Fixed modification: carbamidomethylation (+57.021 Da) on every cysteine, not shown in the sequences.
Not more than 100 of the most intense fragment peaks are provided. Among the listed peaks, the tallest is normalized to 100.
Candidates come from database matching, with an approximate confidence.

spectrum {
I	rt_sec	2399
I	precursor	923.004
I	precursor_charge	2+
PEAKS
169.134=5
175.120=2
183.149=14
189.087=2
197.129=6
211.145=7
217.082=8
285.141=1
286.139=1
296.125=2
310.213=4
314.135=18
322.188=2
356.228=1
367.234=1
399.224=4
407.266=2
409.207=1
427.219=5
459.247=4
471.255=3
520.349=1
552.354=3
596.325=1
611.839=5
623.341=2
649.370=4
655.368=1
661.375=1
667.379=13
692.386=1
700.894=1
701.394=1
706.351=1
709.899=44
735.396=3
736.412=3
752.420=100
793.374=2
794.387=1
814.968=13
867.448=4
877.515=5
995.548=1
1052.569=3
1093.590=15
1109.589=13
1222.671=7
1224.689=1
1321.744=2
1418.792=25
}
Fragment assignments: 175.120 -> y1 +R, 322.188 -> y2 +F, 459.247 -> y3 +H, 655.368 -> y5 +PV, 752.420 -> y6 +P, 867.448 -> y7 +D, 995.548 -> y8 +K, 1052.569 -> y9 +G, 1109.589 -> y10 +G, 1222.671 -> y11 +L, 611.839 -> y11^2, 1321.744 -> y12 +V, 661.375 -> y12^2, 1418.792 -> y13 +P, 709.899 -> y13^2, 814.968 -> y15^2 +PI, 217.082 -> b2 +SE, 314.135 -> b3 +P, 427.219 -> b4 +I, 623.341 -> b6 +PV, 1093.590 -> b11, 735.396 -> y6-NH3, 700.894 -> y13-H2O^2, 296.125 -> b3-H2O, 409.207 -> b4-H2O, 189.087 -> a2, 286.139 -> a3, 399.224 -> a4, 169.134 -> int. PV-CO, 183.149 -> int. PI-CO, 197.129 -> int. PV, 211.145 -> int. PI, 310.213 -> int. IPV, 356.228 -> int. LGGK, 367.234 -> int. PVLG, 407.266 -> int. PIPV, 520.349 -> int. PIPVL, 552.354 -> int. PVLGGK, 701.394 -> y13-H2O^2+i
Top hit: SEPIPVLGGKDPPVHFR (0.99)
Modified residues: none; Formula: C85H133N23O23; Cleavages seen: 14 of 16; From protein: Zinc finger protein 785 (ZNF785, A8K8V0); Protein positions: 379-395; Species: Homo sapiens; Stretches of unproven order: S1-E2, P13-V14

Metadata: The sample was prepared from Homo sapiens. Proteolysis was carried out with trypsin. Precursor fragmentation: HCD.